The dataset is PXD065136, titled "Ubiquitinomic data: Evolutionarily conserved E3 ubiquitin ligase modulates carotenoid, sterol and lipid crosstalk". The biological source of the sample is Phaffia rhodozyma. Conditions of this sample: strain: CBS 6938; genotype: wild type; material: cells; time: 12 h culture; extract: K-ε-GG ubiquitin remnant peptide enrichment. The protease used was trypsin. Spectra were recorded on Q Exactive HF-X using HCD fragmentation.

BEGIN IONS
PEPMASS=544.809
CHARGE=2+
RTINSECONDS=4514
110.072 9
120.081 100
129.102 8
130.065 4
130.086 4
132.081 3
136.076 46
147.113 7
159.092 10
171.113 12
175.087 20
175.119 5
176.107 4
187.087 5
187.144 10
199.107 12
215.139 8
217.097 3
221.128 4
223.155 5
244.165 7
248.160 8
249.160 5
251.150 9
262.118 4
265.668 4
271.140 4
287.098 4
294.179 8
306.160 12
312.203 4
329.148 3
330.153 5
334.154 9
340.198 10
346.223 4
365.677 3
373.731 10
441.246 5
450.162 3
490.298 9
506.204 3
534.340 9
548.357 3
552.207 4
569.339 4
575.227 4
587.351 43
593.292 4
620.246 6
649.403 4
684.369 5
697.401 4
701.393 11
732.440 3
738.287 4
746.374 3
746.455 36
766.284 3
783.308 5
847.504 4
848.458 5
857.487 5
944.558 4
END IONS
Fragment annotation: 175.119 y1 +R, 548.357 y4 +LFL, 649.403 y5 +T, 746.455 y6 +P, 373.731 y6^2, 847.504 y7 +T, 944.558 y8 +P, 120.081 imm F
Plausible peptides: {"GSPTPTLFLR": "confident"}
PTMs: none | Theoretical neutral mass: 1087.6026 Da | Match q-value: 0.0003 | Source protein: Eukaryotic translation initiation factor 2A (A0A0F7SQ93) | Stretches of unproven order: G1-S2, L7-L9